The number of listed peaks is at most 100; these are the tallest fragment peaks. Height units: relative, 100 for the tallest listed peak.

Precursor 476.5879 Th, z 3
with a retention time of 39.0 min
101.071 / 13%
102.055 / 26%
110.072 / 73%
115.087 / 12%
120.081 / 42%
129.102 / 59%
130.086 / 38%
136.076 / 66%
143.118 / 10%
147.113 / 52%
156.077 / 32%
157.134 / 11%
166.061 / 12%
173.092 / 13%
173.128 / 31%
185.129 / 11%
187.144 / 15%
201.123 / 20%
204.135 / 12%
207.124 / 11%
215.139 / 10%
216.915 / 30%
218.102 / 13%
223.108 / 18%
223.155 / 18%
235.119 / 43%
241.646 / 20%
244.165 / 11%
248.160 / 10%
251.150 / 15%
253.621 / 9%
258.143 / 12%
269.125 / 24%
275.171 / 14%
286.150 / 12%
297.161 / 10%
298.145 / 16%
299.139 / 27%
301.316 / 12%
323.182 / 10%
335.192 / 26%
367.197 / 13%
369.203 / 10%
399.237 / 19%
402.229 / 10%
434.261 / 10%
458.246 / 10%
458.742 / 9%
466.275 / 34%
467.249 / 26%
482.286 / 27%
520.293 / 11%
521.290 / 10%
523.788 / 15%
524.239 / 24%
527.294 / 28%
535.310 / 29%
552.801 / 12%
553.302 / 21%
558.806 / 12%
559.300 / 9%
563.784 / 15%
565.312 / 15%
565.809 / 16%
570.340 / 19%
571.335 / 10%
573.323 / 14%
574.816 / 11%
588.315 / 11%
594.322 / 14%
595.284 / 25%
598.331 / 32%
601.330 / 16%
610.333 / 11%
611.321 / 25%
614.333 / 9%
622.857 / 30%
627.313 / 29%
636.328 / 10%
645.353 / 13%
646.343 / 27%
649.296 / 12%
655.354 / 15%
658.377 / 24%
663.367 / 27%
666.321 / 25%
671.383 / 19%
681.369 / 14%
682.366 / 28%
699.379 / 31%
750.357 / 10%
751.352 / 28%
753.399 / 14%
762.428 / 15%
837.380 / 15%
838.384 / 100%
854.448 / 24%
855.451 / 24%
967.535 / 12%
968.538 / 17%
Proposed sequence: PGNPSAAAVQTVSTK (firm, 99%)
Modifications: none
Molecular formula: C60H102N18O22
Mass error: +0.2 ppm
Explained intensity: 20%
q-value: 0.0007
Taxon: Mus musculus
Order not shown by the fragments: P1-N3, P4-A7
Peak labels: {"101.071": "immonium Q", "129.102": "y1-H2O+", "130.086": "y1-NH3+", "147.113": "y1+", "248.160": "y2+", "269.125": "b3+", "323.182": "y6-H2O++", "335.192": "y3+", "434.261": "y4+", "535.310": "y5+", "595.284": "b7+", "645.353": "y6-H2O+", "646.343": "y6-NH3+", "649.296": "b8-NH3+", "663.367": "y6+", "666.321": "b8+", "762.428": "y7+"}

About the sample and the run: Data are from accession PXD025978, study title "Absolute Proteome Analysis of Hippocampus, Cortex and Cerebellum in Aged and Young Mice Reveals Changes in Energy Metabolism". Organism of origin: Mus musculus. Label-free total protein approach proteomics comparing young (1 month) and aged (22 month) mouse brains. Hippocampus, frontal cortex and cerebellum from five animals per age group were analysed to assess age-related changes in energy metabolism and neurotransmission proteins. Sample conditions: strain: C57BL/10J; extract: SDS lysate, MED FASP LysC and trypsin digest. Digestion: trypsin. Measured on Q Exactive HF (HCD).